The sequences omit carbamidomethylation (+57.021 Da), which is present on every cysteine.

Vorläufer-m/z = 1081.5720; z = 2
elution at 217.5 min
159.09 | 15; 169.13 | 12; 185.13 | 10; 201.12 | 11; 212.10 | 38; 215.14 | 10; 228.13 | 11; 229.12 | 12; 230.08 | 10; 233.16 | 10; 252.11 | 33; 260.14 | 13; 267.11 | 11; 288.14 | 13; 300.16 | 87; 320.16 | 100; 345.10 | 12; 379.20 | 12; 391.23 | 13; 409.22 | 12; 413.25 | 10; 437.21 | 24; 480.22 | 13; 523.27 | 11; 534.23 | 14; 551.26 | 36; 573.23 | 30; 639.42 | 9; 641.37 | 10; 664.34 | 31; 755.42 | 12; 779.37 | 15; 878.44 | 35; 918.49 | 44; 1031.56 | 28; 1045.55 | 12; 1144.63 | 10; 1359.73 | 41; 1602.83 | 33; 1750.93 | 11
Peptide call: LADLFGWSQLIYNHITTR[Methyl] - 0.85
Error: -1.2 ppm
Matched intensity: 36%
Bonds covered: 11 of 17
Protein: Alpha-adducin (Add1, Q9QYC0)
Protein's organism: Mus musculus
Neutral mass: 2161.129 Da
Annotation: 300.16 b3; 918.49 y7; 1359.73 y11; 1602.83 y13; 1031.56 y8; 159.09 immonium W; 391.23 y3; 755.42 y6; 413.25 b4; 185.13 b2; 641.37 y5; 1144.63 y9

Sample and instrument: The sample was prepared from Mus musculus. Digestion was done with trypsin. Note that the data were acquired on Q Exactive with HCD fragmentation.